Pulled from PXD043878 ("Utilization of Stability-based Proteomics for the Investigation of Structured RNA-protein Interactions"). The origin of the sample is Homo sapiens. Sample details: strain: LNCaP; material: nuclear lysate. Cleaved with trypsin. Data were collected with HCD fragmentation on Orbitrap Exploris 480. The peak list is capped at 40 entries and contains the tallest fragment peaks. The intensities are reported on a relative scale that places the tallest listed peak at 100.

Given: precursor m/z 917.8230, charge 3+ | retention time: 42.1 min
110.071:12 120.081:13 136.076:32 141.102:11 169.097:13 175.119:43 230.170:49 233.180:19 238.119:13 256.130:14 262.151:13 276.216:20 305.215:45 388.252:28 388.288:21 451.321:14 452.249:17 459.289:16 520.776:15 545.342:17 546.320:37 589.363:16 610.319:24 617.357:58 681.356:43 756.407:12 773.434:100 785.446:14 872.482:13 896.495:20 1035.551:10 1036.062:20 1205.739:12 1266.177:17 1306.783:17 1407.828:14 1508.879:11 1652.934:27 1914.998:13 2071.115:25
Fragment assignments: imm(Y) at 136.076 | internal AP-CO at 141.102 | internal AP at 169.097 | y1 at 175.119 | internal SAP-H2O at 238.119 | internal SAP at 256.130 | y2 at 262.151 | whole tag at 305.215 | b1 at 452.249 | b2-CH4SO at 459.289 | y5 at 545.342 | b3-CH4SO at 546.320 | b3 at 610.319 | b4-CH4SO at 617.357 | b4 at 681.356 | y7-NH3 at 756.407 | y7 at 773.434 | b6-CH4SO at 785.446 | b7-CH4SO at 872.482 | prec-CH4SO^3 at 896.495 | y17^2 at 1036.062 | y8 at 1205.739 | y9 at 1306.783 | y10 at 1407.828 | y11 at 1508.879 | y13 at 1652.934 | y17 at 2071.115
Candidate peptides:
1. (tmtpro)-M(ox)ASAPASYGSTTTK(tmtpro)PMGLLSR | very high, 99%
Modifications: a TMTpro tag on the N-terminus, oxidation on M1 and a TMTpro tag on K14; Monoisotopic mass: 2750.4592 Da; Intensity explained: 73%; Bonds covered: 12 of 20; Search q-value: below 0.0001; Protein's organism: Homo sapiens; Neutral mass: 2750.447 Da; Order taken from the database: A2-S3, P5-Y8, G9-S10, P15-M16, G17-L19